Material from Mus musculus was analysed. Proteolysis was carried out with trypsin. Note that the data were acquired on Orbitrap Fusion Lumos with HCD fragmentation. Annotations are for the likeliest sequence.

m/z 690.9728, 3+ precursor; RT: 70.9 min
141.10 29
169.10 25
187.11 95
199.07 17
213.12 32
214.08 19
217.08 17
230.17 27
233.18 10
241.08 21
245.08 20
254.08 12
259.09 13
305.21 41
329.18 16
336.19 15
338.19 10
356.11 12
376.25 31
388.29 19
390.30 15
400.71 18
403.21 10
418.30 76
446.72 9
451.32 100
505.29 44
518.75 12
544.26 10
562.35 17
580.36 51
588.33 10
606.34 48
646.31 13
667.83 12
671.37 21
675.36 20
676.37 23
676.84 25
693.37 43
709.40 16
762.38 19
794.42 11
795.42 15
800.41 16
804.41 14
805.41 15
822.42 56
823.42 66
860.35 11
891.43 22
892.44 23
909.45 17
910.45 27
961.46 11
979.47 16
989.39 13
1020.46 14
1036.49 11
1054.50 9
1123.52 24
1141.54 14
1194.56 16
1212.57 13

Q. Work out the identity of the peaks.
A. 451.32 y1 +K[TMTpro] | 580.36 y2 +E | 709.40 y3 +E | 418.30 b1 +[TMTpro]-I | 860.35 b4 +C[Carbamidomethyl]S[Phospho]D | 989.39 b5 +E | 562.35 y2-H2O | 762.38 b4-H3PO4 | 891.43 b5-H3PO4 | 1020.46 b6-H3PO4 | 390.30 a1 | 305.21 whole tag | 892.44 b5-H3PO4 isotope

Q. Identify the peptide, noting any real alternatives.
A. {"[TMTpro]-IC[Carbamidomethyl]S[Phospho]DEEEDEEK[TMTpro]": "99%"}

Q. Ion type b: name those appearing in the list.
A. b1, b4 and b5.

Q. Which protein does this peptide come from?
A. Ubinuclein-1 (Ubn1, Q4G0F8), residues 491 to 501.

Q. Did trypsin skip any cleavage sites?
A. Count: 0.